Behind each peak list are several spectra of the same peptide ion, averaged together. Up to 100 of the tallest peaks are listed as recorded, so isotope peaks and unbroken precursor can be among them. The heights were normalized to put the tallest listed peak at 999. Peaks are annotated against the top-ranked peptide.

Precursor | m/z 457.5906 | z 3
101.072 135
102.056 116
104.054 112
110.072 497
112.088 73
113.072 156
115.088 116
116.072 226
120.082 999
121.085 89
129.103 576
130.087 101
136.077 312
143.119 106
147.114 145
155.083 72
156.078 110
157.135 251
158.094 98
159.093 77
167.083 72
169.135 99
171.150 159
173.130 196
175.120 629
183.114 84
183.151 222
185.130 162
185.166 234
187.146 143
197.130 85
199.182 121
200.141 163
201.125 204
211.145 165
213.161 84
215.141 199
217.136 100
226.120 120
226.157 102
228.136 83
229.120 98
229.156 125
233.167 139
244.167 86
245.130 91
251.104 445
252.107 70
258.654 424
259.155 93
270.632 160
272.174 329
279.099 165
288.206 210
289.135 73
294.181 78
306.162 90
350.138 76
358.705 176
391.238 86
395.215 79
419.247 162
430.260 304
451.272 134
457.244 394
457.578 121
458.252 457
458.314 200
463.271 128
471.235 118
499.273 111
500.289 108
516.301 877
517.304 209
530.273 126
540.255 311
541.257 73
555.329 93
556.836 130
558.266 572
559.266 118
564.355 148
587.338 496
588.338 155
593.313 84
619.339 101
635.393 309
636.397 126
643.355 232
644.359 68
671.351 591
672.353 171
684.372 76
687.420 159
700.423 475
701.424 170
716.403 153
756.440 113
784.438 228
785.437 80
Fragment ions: 101.072 = immonium Q | 102.056 = immonium E | 104.054 = immonium M | 112.088 = immonium R-NH3 | 158.094 = y1-NH3+ | 175.120 = y1+ | 258.654 = y4++ | 259.155 = y4++ isotope | 270.632 = b5-H2O++ | 289.135 = y2-NH3+ | 306.162 = y2+ | 419.247 = y3+ | 471.235 = b4+ | 499.273 = y4-NH3+ | 516.301 = y4+ | 517.304 = y4+ isotope | 530.273 = a5+ | 540.255 = b5-H2O+ | 541.257 = b5-H2O+ isotope | 558.266 = b5+ | 559.266 = b5+ isotope | 587.338 = y5+ | 588.338 = y5+ isotope | 643.355 = a6+ | 644.359 = a6+ isotope | 671.351 = b6+ | 672.353 = b6+ isotope | 700.423 = y6+ | 701.424 = y6+ isotope | 756.440 = a7+ | 784.438 = b7+ | 785.437 = b7+ isotope
ID: RGEQSLLAPLMR - 0.99
PTMs: none | Elemental formula: C58H103N19O17S | Monoisotopic mass: 1369.7500 Da | Backbone bonds with an ion: 8 of 11 | Order not shown by the fragments: R1-Q4

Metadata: The sample analysed here came from Escherichia coli. Ions fragmented via HCD.